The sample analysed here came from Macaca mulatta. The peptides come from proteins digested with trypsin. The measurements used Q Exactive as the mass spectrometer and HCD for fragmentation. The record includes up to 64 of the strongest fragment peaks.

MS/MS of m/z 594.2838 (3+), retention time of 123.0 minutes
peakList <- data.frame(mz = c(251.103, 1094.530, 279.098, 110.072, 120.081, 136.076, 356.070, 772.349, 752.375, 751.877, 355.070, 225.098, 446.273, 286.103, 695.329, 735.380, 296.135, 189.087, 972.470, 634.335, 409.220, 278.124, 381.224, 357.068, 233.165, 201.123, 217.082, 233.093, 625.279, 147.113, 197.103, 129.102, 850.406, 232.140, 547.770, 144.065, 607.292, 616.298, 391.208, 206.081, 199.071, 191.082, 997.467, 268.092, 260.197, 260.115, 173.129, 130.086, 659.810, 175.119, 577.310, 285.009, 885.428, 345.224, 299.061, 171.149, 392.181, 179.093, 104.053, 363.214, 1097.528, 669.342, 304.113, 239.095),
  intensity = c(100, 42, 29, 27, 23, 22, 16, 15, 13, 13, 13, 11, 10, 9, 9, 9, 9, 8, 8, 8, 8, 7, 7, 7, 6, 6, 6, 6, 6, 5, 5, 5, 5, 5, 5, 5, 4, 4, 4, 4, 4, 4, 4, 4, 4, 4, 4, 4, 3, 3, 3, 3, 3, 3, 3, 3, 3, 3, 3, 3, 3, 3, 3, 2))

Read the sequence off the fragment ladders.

A precursor at m/z 594.2838 with charge 3+ means a neutral mass of 1779.830 Da.

The y series goes from the C-terminus, and its starting value is water plus a proton (19.018):
y1 175.119: +156.101 = R
y2 232.140: +57.021 = G
y3 345.224: +113.084 = L/I
y4 446.273: +101.049 = T
y5 577.310: +131.037 = M
y6 634.335: +57.025 = G
y7 735.380: +101.045 = T
y8 850.406: +115.026 = D
y9 997.467: +147.061 = F
y10 1094.530: +97.063 = P
Gap between the last y ion and the whole peptide (MH+): 686.31 = unidentified residues

For the b series, read from the N-terminus and start from a proton (1.007):
b2 279.098: +278.091 = possibly D + Y, or F + M, or M + M(+15.99) (order not shown)
b3 392.181: +113.083 = L/I

Between the cleavages of b 392.181 and y 1094.530, by the precursor mass: 295.13 = unidentified residues

Reading, N- to C-terminus: [278.091 Da]L[295.13 Da]PFDTGMTLGR (unresolved stretches are given as masses). Each L may be isoleucine.

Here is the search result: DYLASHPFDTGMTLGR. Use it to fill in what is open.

DY weighs 278.090, for the gap of 278.091.
ASH weighs 295.128, for the gap of 295.13.
The whole peptide comes to 1779.825 Da, against 1779.830 measured.

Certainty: 99%
Ions assigned: y1 (175.119), y2 (232.140), y3 (345.224), y4 (446.273), y5 (577.310), y6 (634.335), y7 (735.380), y8 (850.406), y9 (997.467), y10 (1094.530), y10²⁺ (547.770), y11²⁺ (616.298), y12²⁺ (659.810), y13²⁺ (695.329), y14²⁺ (751.877), b2 (279.098), b3 (392.181), y11-H2O²⁺ (607.292), a2 (251.103), DT-CO internal (189.087), SH-CO internal (197.103), DT-H2O internal (199.071), DT internal (217.082), SH internal (225.098), ASH-H2O internal (278.124), ASH internal (296.135), LASH internal (409.220), imm M (104.053), imm H (110.072), imm F (120.081), imm Y (136.076), y14²⁺ isotope (752.375)